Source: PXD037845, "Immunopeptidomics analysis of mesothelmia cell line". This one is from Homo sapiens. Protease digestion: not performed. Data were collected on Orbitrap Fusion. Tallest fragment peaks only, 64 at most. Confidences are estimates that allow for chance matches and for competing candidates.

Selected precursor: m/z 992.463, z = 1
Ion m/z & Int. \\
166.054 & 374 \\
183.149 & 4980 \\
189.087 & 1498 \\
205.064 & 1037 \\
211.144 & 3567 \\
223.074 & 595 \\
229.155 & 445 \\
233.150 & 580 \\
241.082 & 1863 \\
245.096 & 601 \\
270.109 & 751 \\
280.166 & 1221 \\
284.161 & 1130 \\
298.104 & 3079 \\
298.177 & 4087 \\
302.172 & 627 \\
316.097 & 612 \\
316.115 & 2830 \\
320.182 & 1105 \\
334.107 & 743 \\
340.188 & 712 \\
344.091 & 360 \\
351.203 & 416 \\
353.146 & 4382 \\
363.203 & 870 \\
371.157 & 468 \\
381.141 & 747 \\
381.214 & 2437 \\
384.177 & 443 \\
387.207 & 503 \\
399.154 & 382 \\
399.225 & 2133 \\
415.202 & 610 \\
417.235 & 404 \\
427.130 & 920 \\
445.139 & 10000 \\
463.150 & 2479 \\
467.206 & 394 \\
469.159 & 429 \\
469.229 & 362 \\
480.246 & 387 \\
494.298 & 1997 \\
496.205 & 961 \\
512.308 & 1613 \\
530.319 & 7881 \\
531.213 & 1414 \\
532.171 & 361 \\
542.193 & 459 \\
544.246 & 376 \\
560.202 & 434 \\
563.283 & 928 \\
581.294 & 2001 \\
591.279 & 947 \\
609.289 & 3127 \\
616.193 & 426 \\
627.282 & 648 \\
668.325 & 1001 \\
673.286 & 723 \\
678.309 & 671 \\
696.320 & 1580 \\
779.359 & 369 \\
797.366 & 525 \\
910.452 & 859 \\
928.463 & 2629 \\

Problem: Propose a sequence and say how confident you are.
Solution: EEGM(ox)PLSTI
Certainty: 0.99

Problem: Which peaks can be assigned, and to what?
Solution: {"233.150": "y2", "280.166": "PLS-H2O internal", "298.177": "PLS internal", "302.172": "y3-H2O", "316.097": "EGM(ox)-H2O internal", "316.115": "b3", "320.182": "y3", "334.107": "EGM(ox) internal", "399.154": "b4-CH4SO", "399.225": "PLST internal", "415.202": "GM(ox)PL internal", "445.139": "b4-H2O", "463.150": "b4", "496.205": "b5-CH4SO", "512.308": "y5-H2O", "530.319": "y5", "542.193": "b5-H2O", "560.202": "b5", "609.289": "b6-CH4SO", "673.286": "b6", "696.320": "b7-CH4SO", "797.366": "b8-CH4SO", "928.463": "precursor-CH4SO"}

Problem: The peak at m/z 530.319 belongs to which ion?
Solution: m/z 530.319 is assigned as y5, that is, the last 5 residues (PLSTI), charge 1+.